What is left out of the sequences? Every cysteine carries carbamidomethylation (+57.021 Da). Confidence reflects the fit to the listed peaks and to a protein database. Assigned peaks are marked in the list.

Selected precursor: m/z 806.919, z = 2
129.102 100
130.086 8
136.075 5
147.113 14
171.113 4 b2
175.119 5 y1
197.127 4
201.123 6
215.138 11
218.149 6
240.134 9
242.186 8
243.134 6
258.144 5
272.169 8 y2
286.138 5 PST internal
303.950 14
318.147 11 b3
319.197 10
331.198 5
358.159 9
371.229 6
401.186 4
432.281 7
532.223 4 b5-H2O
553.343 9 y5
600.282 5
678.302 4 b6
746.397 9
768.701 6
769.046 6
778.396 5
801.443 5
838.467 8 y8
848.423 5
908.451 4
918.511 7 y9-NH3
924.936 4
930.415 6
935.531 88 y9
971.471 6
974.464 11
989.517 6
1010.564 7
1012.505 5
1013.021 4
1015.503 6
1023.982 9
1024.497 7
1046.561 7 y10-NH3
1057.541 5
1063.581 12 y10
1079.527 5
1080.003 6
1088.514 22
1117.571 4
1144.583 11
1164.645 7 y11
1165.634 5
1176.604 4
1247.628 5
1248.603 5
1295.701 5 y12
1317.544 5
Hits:
1. VAM[+15.9949]MTQPPSTPALPR	0.75
2. VAMM[+15.9949]TQPPSTPALPR	0.10
Too few site-determining ions to place the modification firmly.
Species: Mus musculus | Measured neutral mass: 1611.823 Da
Probably co-isolated: IKEVTERAEDEEEINAELTAK, 3+, precursor 806.41. Ions: y1 147.11, y2 218.15, b2 242.19, y3 319.20, b3 371.23, y4 432.28, y10 1117.57

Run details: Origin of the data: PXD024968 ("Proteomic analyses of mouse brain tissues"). Organism: Mus musculus. Enzyme used for proteolysis: trypsin. Measured on Q Exactive HF (HCD).